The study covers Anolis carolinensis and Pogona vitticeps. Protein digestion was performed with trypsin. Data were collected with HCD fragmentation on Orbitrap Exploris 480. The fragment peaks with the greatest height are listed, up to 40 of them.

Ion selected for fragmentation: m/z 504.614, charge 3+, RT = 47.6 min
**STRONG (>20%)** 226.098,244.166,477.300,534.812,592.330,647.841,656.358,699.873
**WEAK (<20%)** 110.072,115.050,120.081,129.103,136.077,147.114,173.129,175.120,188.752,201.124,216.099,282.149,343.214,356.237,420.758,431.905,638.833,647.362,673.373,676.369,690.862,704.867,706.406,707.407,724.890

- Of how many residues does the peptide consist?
  Residues: 13.

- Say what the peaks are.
  173.13 = a_2, 175.12 = y_1, 201.12 = b_2, 216.10 = int SQ, 343.21 = y_3, 356.24 = y_6(2+), 420.76 = y_7(2+), 477.30 = y_8(2+), 534.81 = y_9(2+), 592.33 = y_10(2+), 647.84 = y_11-NH3(2+), 656.36 = y_11(2+), 690.86 = y_12-H2O(2+), 699.87 = y_12(2+)

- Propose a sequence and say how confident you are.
  LSQDDLEIVRPAR, 0.99

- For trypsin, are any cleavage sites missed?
  No, none.